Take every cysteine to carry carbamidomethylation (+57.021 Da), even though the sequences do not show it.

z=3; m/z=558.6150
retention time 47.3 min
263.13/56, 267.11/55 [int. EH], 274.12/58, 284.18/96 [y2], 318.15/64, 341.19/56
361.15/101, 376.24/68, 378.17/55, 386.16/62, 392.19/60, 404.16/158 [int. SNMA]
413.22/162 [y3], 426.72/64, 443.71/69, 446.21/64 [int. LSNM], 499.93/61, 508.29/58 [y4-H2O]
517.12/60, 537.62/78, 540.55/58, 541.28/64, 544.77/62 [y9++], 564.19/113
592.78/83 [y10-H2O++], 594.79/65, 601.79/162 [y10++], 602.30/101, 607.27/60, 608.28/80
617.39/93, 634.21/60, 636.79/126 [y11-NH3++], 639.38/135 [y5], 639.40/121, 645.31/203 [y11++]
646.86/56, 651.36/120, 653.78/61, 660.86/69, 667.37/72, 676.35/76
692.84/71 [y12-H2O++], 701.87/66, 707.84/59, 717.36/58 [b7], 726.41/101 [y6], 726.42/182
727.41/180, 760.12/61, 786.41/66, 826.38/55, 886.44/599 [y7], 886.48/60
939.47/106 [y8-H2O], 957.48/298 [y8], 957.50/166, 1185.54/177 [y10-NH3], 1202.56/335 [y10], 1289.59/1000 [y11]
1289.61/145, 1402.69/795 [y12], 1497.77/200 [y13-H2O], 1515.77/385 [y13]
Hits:
- SALLSNMACSLIEHK (99%)
Modifications: only the fixed ones
Elemental formula: C70H120N20O23S2
Error: -2.7 ppm
Intensity explained: 63%
Protein: Large ribosomal subunit protein bL17 (rplQ, A0A3M7TBT7)
Location: 18-32
Taxon: Chryseobacterium nematophagum
Observed mass: 1672.823 Da
Residues the ladder does not order: S1-A2, H14-K15

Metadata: Sampled organism(s): Chryseobacterium nematophagum. Sample details: material: culture supernatant (secreted proteins); time: overnight culture; extract: TCA precipitation. The proteins underwent trypsin digestion. The mass spectrometer was timsTOF HT.